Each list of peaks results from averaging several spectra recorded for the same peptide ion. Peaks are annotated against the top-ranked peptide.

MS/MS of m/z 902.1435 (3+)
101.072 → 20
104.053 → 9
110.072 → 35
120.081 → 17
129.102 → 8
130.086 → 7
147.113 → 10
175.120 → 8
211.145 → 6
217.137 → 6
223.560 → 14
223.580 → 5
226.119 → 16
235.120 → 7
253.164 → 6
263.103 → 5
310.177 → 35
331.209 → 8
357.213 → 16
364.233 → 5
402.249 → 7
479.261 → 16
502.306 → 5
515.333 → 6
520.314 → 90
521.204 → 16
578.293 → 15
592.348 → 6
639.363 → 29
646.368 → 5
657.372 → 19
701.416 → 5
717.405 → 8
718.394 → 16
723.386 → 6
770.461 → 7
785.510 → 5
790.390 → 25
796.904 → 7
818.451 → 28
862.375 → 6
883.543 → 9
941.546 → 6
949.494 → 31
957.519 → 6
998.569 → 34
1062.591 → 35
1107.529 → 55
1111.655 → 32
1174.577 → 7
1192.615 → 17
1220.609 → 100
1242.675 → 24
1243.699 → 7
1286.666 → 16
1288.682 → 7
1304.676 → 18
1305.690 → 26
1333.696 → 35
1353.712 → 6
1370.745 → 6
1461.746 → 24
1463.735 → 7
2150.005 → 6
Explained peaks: 175.120 -> y(1) +R, 331.209 -> y(3) +GV, 402.249 -> y(4) +A, 515.333 -> y(5) +I, 646.368 -> y(6) +M, 717.405 -> y(7) +A, 818.451 -> y(8) +T, 949.494 -> y(9) +M, 1062.591 -> y(10) +L, 1305.690 -> y(12) +N(deam)Q, 718.394 -> b(6), 957.519 -> b(9) +PAA, 479.261 -> b(9) 2+, 1286.666 -> b(12) +SEL, 253.164 -> b(2)-NH3, 578.293 -> b(11)-H2O 2+, 101.072 -> Imm-Q, 104.053 -> Imm-M, 120.081 -> Imm-F
Sequence: IRVDSFPAASELIN(deam)QLMTAMIAGVR (confidence 99%)
PTMs: deamidation on N14
Calculated mass: 2703.4088 Da
Intensity explained: 26%
Protein match: tRNA/tmRNA (uracil-C(5))-methyltransferase (trmA, P23003)

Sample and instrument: The specimen is from Escherichia coli. Note that fragmentation was by HCD.